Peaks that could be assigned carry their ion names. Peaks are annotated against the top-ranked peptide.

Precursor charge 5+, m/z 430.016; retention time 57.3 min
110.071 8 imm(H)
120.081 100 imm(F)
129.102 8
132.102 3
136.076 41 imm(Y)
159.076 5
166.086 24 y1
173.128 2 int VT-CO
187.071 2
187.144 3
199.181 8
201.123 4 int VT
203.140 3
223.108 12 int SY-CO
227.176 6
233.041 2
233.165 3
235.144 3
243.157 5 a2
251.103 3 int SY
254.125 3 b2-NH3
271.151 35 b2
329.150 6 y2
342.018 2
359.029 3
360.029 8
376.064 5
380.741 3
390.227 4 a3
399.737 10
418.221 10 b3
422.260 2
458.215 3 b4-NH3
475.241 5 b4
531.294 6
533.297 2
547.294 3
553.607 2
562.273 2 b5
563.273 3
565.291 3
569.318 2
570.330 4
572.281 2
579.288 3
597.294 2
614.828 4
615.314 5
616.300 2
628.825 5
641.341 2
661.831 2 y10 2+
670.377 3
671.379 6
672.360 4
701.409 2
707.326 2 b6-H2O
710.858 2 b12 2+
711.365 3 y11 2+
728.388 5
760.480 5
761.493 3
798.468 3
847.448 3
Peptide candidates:
1. RNFGSYVTHETKHFIYF (secure)
Elemental formula: C102H140N26O26
Cleavages seen: 9 of 16
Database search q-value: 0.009

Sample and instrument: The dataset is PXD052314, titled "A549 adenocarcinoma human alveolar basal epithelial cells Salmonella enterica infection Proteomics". The study's record names Escherichia coli and Homo sapiens. The sample: strain: A549; material: cells. Proteolytic digestion was not part of the sample preparation. Setup: Orbitrap Exploris 480, HCD.